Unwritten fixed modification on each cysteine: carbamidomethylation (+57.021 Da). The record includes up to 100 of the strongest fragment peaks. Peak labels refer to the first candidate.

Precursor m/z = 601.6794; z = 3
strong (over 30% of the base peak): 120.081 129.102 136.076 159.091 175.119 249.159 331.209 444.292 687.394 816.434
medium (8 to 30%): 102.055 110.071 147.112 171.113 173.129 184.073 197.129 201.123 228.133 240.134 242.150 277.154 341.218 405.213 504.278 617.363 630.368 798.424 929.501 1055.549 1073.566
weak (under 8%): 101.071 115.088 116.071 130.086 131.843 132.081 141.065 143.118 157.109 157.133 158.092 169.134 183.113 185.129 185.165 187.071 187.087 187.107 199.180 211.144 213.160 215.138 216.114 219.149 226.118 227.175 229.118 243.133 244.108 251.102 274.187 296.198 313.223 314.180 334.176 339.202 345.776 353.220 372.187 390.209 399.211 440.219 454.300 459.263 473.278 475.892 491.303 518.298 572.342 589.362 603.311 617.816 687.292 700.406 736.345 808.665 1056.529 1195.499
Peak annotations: {"102.06": "E immonium", "136.08": "Y immonium", "143.12": "int. LG-CO", "157.11": "y1-H2O", "158.09": "y1-NH3", "159.09": "W immonium", "171.11": "int. LG", "173.13": "int. SL-CO", "175.12": "y1", "183.11": "int. SL-H2O", "185.17": "int. VL-CO", "187.07": "int. EG", "201.12": "int. SL", "213.16": "int. VL", "215.14": "int. LE-CO", "216.11": "int. GW-CO", "228.13": "int. GAV", "242.15": "int. LGA", "243.13": "int. LE", "244.11": "int. GW", "249.16": "a2", "274.19": "y2", "277.15": "b2", "314.18": "y3-NH3", "331.21": "y3", "334.18": "int. YLG", "341.22": "int. LGAV", "405.21": "int. YLGA", "444.29": "y4", "518.30": "b5", "617.36": "b6", "630.37": "y5", "687.39": "y6", "798.42": "y7-H2O", "816.43": "y7", "1055.55": "y10-H2O", "1056.53": "y10-NH3", "1073.57": "y10"}
Peptide call: LYLGAVLGSLEGWLGVR (99%)
Calculated mass: 1802.0091 Da
Precursor mass error: +4.1 ppm
Intensity explained: 67%
Backbone bonds with an ion: 11 of 16
Measured neutral mass: 1802.016 Da
Order not shown by the fragments: L1-Y2, L3-A5, G8-L10

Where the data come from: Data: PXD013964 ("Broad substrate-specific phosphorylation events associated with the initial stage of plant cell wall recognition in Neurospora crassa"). Species sampled: Neurospora crassa. Recorded for this sample: strain: FGSC 2489; genotype: wild type; medium: Vogel's salts, pre-grown on 2% sucrose; treatment: glucomannodextrins; dose: 2 mM; time: 2 minute. Digestion of the proteins employed trypsin. What were the spectra measured on? Q Exactive.